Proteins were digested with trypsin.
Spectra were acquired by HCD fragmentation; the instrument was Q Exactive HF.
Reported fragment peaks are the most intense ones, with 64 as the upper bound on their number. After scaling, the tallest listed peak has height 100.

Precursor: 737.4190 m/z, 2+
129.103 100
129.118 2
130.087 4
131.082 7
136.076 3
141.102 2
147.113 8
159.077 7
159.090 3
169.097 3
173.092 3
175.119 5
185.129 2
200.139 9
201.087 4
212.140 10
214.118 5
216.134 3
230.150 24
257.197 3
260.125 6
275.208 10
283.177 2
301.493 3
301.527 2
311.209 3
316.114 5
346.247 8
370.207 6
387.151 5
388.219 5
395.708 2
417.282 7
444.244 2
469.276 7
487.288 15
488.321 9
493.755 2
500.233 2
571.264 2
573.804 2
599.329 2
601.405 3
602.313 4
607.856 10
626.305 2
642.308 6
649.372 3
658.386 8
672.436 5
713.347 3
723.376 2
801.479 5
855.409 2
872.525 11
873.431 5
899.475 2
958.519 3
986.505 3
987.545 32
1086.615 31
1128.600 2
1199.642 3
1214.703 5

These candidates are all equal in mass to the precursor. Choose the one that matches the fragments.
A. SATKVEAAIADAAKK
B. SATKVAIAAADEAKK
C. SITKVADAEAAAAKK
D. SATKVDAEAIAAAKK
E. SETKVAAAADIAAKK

Best fit: D

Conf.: 99%
Assignments: 147.113 = y1 +K; 275.208 = y2 +K; 346.247 = y3 +A; 417.282 = y4 +A; 488.321 = y5 +A; 601.405 = y6 +I; 672.436 = y7 +A; 801.479 = y8 +E; 872.525 = y9 +A; 987.545 = y10 +D; 1086.615 = y11 +V; 1214.703 = y12 +K; 607.856 = y12^2; 658.386 = y13^2 +T; 159.077 = b2 +SA; 260.125 = b3 +T; 388.219 = b4 +K; 487.288 = b5 +V; 602.313 = b6 +D; 873.431 = b9 +AEA; 986.505 = b10 +I; 493.755 = b10^2; 1128.600 = b12 +AA; 1199.642 = b13 +A; 129.103 = y1-H2O; 130.087 = y1-NH3; 257.197 = y2-H2O; 649.372 = y13-H2O^2; 370.207 = b4-H2O; 469.276 = b5-H2O; 855.409 = b9-H2O; 131.082 = a2; 958.519 = a10; 173.092 = internal AT; 185.129 = internal AI; 200.139 = internal AK; 201.087 = internal AE; 212.140 = internal TK-H2O; 214.118 = internal AAA; 230.150 = internal TK; 316.114 = internal DAE; 387.151 = internal DAEA; 444.244 = internal TKVD